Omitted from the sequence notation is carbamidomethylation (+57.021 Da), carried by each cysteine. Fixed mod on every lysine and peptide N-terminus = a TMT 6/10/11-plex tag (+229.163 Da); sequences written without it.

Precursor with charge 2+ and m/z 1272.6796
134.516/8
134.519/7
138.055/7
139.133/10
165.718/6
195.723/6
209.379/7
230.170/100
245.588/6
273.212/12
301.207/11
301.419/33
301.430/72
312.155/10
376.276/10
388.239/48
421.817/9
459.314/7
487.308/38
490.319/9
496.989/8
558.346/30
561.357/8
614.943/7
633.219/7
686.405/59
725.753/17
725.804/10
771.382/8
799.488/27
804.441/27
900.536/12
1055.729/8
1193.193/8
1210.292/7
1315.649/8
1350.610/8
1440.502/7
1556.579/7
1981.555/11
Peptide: ASVAQLTPVDSEALENEANK
Confidence: 0.99
Modifications: only the fixed ones; Monoisotopic mass: 2543.3485 Da; Error: -1.5 ppm; Share of listed intensity explained: 58%; Backbone bonds with an ion: 11 of 19; Protein's organism: Mus musculus; Residues the ladder does not order: P8-E15, N16-E17
Interpreted peaks: [(376.276, "y1"), (490.319, "y2"), (561.357, "y3"), (804.441, "y5"), (301.207, "b1"), (388.239, "b2"), (487.308, "b3"), (558.346, "b4"), (686.405, "b5"), (799.488, "b6"), (900.536, "b7"), (273.212, "a1"), (459.314, "a3"), (312.155, "int. PVD"), (230.170, "cleaved tag")]

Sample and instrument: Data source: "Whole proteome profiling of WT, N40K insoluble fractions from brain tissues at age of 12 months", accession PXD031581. The sample was obtained from Mus musculus. Sample conditions: run type: fraction series; material: hippocampus; time: 12 months of age; extract: RIPA-insoluble fraction (8 M urea, 2% SDS); tmt mix: wild type and N40K transgenic; fraction: 35. The proteins were cleaved with trypsin. MS instrument: Q Exactive HF | fragmentation: HCD.